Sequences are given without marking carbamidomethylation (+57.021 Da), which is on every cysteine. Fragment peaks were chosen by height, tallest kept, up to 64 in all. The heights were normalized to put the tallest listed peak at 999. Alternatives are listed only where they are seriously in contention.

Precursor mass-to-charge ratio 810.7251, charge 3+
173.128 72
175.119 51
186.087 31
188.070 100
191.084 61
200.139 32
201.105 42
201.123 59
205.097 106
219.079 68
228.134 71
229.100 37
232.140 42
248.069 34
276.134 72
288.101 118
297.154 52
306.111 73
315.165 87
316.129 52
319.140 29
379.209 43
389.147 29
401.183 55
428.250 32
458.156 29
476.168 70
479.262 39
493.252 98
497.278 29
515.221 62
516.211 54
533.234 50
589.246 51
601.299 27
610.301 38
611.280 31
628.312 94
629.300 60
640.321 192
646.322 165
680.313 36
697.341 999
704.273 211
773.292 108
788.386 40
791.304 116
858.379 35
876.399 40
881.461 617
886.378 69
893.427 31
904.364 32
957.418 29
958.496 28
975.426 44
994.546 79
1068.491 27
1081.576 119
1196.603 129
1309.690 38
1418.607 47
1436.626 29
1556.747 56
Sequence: SMSINLPMSCLDSIALGFNFGR
How sure: firm, 99%
Could also be: n/a
Precursor mass error: -0.3 ppm
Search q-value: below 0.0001
Protein match: Microtubule-associated protein 2 (Map2, P20357)
Identified fragments:
m/z 173.128: int SI-CO
m/z 175.119: y1
m/z 191.084: a2
m/z 200.139: int IN-CO
m/z 201.105: int PM-CO
m/z 201.123: int SI
m/z 205.097: int GF
m/z 219.079: b2
m/z 228.134: int IN
m/z 229.100: int PM
m/z 232.140: y2
m/z 248.069: int SC
m/z 288.101: b3-H2O
m/z 297.154: int SIN-H2O
m/z 306.111: b3
m/z 315.165: int SIN
m/z 316.129: int PMS
m/z 319.140: int GFN
m/z 379.209: y3
m/z 389.147: int CLD
m/z 401.183: b4-H2O
m/z 428.250: int SINL
m/z 493.252: y4
m/z 516.211: b5-NH3
m/z 533.234: b5
m/z 589.246: int PMSCL
m/z 628.312: b6-H2O
m/z 629.300: b6-NH3
m/z 640.321: y5
m/z 646.322: b6
m/z 680.313: y6-NH3
m/z 697.341: y6
m/z 704.273: int PMSCLD
m/z 881.461: y8
m/z 994.546: y9
m/z 1081.576: y10
m/z 1196.603: y11
m/z 1309.690: y12
m/z 1418.607: b13-H2O
m/z 1436.626: b13
m/z 1556.747: y14

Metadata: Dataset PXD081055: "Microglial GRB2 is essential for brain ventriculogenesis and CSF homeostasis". The sample comes from Mus musculus. For digestion, trypsin was used. Which instrument and fragmentation? Q Exactive Plus and HCD.